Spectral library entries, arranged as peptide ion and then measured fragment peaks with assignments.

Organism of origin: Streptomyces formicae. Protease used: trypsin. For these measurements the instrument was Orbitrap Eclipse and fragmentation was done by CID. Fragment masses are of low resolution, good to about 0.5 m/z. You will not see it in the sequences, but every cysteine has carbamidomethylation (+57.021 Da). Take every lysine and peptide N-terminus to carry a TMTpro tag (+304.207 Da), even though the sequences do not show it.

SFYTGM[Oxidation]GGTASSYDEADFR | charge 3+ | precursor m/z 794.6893
<pre>
322.1[22] y2;
421.6[9];
437.2[15] y3;
504.3[8] b6²⁺;
508.2[10] y4;
602.7[23];
603.2[14];
611.8[23] b9²⁺;
612.2[16];
629.4[33];
637.3[14] y5;
638.3[76] b10-H2O²⁺;
638.8[78];
639.4[12];
647.3[10] b10²⁺;
647.9[13];
679.4[17];
681.8[19] b11-H2O²⁺;
682.4[26];
689.0[9];
690.8[15] b11²⁺;
691.2[23];
691.9[9];
695.9[10];
702.4[13] b3;
716.3[10];
725.2[12];
725.8[23];
726.3[11];
752.3[28] y6;
753.2[24];
759.9[15];
760.3[23];
767.2[10];
767.7[27];
768.6[9];
774.5[20];
776.9[23];
777.4[23];
778.0[10];
782.6[19];
783.1[100];
803.4[10] b4;
807.3[10];
865.2[9];
915.4[36] y7;
916.3[27] y7 iso1;
946.5[17];
973.3[11];
973.9[14] b16²⁺;
974.5[10];
1002.4[36] y8;
1003.4[40];
1007.5[13] b6;
1008.5[14];
1022.4[29];
1031.3[13];
1089.4[57] y9;
1090.4[42] y9 iso1;
1091.5[10];
1105.0[14];
1160.4[14] y10;
1161.5[12] y10 iso1;
1257.7[48]
</pre>
Confidence: secure

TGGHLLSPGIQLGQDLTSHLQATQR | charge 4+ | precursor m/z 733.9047
<pre>
315.2[15];
315.6[5];
329.1[45] b4²⁺;
329.6[12];
385.7[38] b5²⁺;
386.2[11];
404.3[6] y3;
442.2[24] b6²⁺;
442.8[12];
443.2[5];
451.3[5];
476.8[26];
477.3[14];
485.8[34] b7²⁺ or y13³⁺;
486.4[13];
520.3[21] b3;
542.2[6];
562.8[6] b9²⁺;
578.3[6];
603.4[5] y5;
619.3[7] b10²⁺;
654.9[14];
655.4[45] y18³⁺;
657.4[21] b4;
658.4[7] b4 iso1;
675.3[47];
675.9[56];
682.8[7];
683.3[10] b11²⁺;
683.9[11];
684.4[15] y19³⁺;
684.9[9];
699.3[6];
715.9[6];
716.4[22] y6;
724.8[9];
725.1[12];
725.5[11];
809.6[7];
839.9[9];
883.5[7] b6;
933.5[10] y17²⁺;
933.9[9];
952.6[7] b7-H2O;
970.6[13] b7;
971.6[5] b7 iso1;
982.0[65];
982.5[100] y18²⁺;
983.0[40];
983.5[8];
1020.9[5];
1022.6[10];
1023.5[8];
1025.5[38];
1026.0[55] y19²⁺;
1026.5[23];
1041.5[6] y9;
1082.0[24];
1082.5[31] y20²⁺;
1083.0[12];
1083.5[7];
1138.6[7] y21²⁺;
1349.7[9];
1350.7[10]
</pre>
Confidence: secure

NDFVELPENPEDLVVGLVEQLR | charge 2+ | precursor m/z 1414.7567
<pre>
534.3[13] b2;
535.2[4] b2 iso1;
545.2[2] y4;
644.4[3] y5;
681.4[8] b3;
682.4[4] b3 iso1;
752.4[3] a4;
780.4[16] b4;
781.3[5] b4 iso1;
814.5[13] y7;
815.4[6] y7 iso1;
892.4[2] b5-NH3;
909.5[40] b5;
910.5[20] b5 iso1;
911.6[2];
913.5[9] y8;
914.5[7] y8 iso1;
994.5[6];
995.5[2];
1005.5[3] b6-NH3;
1012.6[4] y9;
1013.6[3] y9 iso1;
1021.5[2];
1022.5[55] b6;
1023.5[34] b6 iso1;
1024.5[6];
1125.7[21] y10;
1126.7[22];
1127.6[4];
1240.7[4] y11;
1241.6[6];
1248.6[6] b8;
1249.6[5] b8 iso1;
1294.6[10];
1354.5[5];
1362.7[14] b9;
1363.7[11] b9 iso1;
1364.8[3];
1466.8[17] y13;
1467.8[23];
1468.8[5];
1580.8[7] y14;
1581.8[11];
1582.8[2];
1589.8[2];
1703.7[8] b12;
1704.8[12];
1705.8[4];
1710.8[4];
1789.9[4] y16-NH3;
1790.9[3] y16-NH3 iso1;
1806.9[44] y16;
1807.9[100];
1808.9[30];
1810.1[2];
1816.8[2] b13;
1817.9[4];
1902.9[2] y17-NH3;
1915.9[4] b14;
1916.9[8];
1917.9[2];
1920.0[8] y17;
1921.0[23];
1922.0[6]
</pre>
Confidence: secure

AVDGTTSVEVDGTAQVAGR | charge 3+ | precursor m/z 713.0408
<pre>
232.1[20] y2;
288.2[17];
289.2[8];
303.2[14] y3;
402.2[18] y4;
450.7[7];
459.7[9];
509.3[29];
509.8[11];
518.3[12];
530.3[27] y5;
568.4[11];
582.8[50] b9²⁺;
583.4[8];
599.0[9];
601.4[20] y6 or y12²⁺;
632.3[39] b10²⁺;
632.8[21];
660.3[20];
664.3[11];
669.3[14];
675.2[14];
677.3[15];
679.0[11];
680.7[12];
681.3[23];
682.1[19];
683.2[11];
685.4[13] y7-NH3;
689.8[16] b11²⁺;
691.2[14];
694.1[11];
694.9[97];
695.5[66] y14²⁺;
696.3[22];
700.9[10];
701.3[18];
702.8[11];
703.3[8];
703.8[22];
704.3[24];
730.8[20];
759.5[28] y8;
760.5[9] y8 iso1;
768.8[18];
769.3[15];
795.4[50] b14-H2O²⁺;
795.9[17];
804.3[11] b14²⁺;
849.5[9] b6;
856.4[11] y9-H2O;
874.5[27] y9;
918.0[69] b16²⁺;
918.5[42];
936.5[8] b7;
944.5[9] b17-H2O²⁺;
953.5[100] b17²⁺;
954.0[61];
954.4[9];
973.4[11];
982.0[8] b18²⁺;
1035.5[19] b8;
1102.5[9] y11;
1164.6[8] b9
</pre>
Confidence: secure